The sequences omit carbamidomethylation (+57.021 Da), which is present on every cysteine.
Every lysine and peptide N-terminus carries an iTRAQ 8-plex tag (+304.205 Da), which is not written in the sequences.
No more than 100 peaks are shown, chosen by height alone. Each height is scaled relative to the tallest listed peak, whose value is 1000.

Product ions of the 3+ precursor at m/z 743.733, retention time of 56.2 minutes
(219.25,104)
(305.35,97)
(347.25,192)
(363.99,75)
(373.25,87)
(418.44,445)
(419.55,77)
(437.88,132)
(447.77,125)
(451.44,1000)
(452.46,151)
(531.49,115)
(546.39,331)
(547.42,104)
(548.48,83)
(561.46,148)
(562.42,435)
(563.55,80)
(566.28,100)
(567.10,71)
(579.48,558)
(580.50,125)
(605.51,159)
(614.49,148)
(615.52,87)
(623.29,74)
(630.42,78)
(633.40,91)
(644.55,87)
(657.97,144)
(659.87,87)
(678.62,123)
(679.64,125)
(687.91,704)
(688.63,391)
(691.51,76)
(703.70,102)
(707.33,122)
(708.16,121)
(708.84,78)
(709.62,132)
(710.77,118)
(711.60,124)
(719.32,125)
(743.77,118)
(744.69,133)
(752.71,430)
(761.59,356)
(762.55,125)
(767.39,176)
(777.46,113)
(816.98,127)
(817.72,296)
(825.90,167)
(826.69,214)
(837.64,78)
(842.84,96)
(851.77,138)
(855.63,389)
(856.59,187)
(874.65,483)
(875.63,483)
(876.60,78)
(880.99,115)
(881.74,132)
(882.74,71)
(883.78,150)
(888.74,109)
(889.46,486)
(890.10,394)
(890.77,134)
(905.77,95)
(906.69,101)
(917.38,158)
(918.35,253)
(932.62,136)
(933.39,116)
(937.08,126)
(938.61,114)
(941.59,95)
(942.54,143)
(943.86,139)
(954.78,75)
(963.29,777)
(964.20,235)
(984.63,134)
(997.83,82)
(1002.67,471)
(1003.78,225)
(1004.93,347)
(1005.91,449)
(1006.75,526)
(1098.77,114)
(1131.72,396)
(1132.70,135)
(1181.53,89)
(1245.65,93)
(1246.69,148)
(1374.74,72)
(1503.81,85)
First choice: LQSQLQENEEFQK
Assignment confidence: 99%
Theoretical neutral mass: 2228.1898 Da
Bonds covered: 11 of 12
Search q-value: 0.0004
Observed mass: 2228.177 Da
Stretches of unproven order: S3-Q4
Explained peaks:
m/z 451.44: y(1)
m/z 579.48: y(2)
m/z 363.99: y(3)^2
m/z 855.63: y(4)
m/z 984.63: y(5)
m/z 1098.77: y(6)
m/z 678.62: y(8)^2
m/z 842.84: y(11)^2
m/z 906.69: y(12)^2
m/z 418.44: b(1)
m/z 546.39: b(2)
m/z 761.59: b(4)
m/z 874.65: b(5)
m/z 1002.67: b(6)
m/z 1131.72: b(7)
m/z 623.29: b(8)^2
m/z 1374.74: b(9)
m/z 687.91: b(9)^2
m/z 1503.81: b(10)
m/z 752.71: b(10)^2
m/z 890.10: b(12)^2
m/z 561.46: y(2)-H2O
m/z 562.42: y(2)-NH3
m/z 837.64: y(4)-H2O
m/z 816.98: b(11)-H2O^2
m/z 605.51: a(3)
m/z 614.49: y(7)^2 or b(8)-H2O^2
m/z 419.55: b(1)+i
m/z 452.46: y(1)+i
m/z 547.42: b(2)+i
m/z 563.55: y(2)-NH3+i
m/z 580.50: y(2)+i
m/z 762.55: b(4)+i
m/z 1003.78: b(6)+i
m/z 1132.70: b(7)+i

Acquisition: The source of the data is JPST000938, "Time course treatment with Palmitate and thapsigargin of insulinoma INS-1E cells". Species of origin: Rattus rattus. Sample conditions: material: INS-1E insulinoma cells; strain: INS-1E. The proteins were cleaved with trypsin. Fragmentation by CID; spectra measured on LTQ Orbitrap Velos. Fragment masses are of low resolution, good to about 0.5 m/z.